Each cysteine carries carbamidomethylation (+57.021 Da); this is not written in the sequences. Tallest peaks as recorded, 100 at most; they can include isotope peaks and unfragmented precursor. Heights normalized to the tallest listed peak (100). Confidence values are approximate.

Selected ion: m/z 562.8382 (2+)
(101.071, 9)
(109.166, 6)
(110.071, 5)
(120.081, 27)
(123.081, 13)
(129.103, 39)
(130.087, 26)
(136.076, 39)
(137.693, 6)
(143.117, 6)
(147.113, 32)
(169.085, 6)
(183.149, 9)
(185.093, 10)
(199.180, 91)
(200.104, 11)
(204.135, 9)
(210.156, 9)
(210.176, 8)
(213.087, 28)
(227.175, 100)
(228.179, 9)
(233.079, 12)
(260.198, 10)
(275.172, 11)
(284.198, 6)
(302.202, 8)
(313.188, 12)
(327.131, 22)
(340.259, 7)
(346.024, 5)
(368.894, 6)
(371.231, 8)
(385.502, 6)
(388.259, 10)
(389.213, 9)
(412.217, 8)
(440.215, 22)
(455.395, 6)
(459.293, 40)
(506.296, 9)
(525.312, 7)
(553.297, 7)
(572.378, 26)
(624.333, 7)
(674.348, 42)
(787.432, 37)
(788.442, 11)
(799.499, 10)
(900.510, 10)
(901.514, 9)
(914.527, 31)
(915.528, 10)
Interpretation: LPDNLLAQIK (99%)
Molecular formula: C51H89N13O15; Theoretical neutral mass: 1123.6601 Da; Share of listed intensity explained: 38%; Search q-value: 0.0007
Assignments: imm. Q = 101.071; y(1)-H2O+ = 129.103; y(1)-NH3+ = 130.087; y(1)+ = 147.113; a(2)+ = 183.149; y(2)+ = 260.198; internal LAQ = 313.188; internal PDN = 327.131; y(3)-NH3+ = 371.231; y(3)+ = 388.259; a(4)+ = 412.217; b(4)+ = 440.215; y(4)+ = 459.293; y(9)++ = 506.296; b(5)+ = 553.297; y(5)+ = 572.378; internal PDNLLA = 624.333; y(7)+ = 799.499; y(8)+ = 914.527; y(8)+ 13C = 915.528

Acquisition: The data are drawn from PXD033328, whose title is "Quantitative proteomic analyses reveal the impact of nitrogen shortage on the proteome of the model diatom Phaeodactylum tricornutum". The sample analysed here came from Phaeodactylum tricornutum. The study provides a reference proteome of the model diatom Phaeodactylum tricornutum under nitrogen shortage. Cells were grown for 7 days in triplicate flasks in nitrogen-rich (10N10P) or nitrate-free (00N10P) artificial seawater medium, and proteomes were compared by label-free quantitative proteomics. Conditions of this sample: strain: Pt1 CCMP2561; material: cells; time: 7 days. Proteins were cut into peptides with trypsin. Mass spectrometer: Q Exactive HF. Fragmentation method: HCD.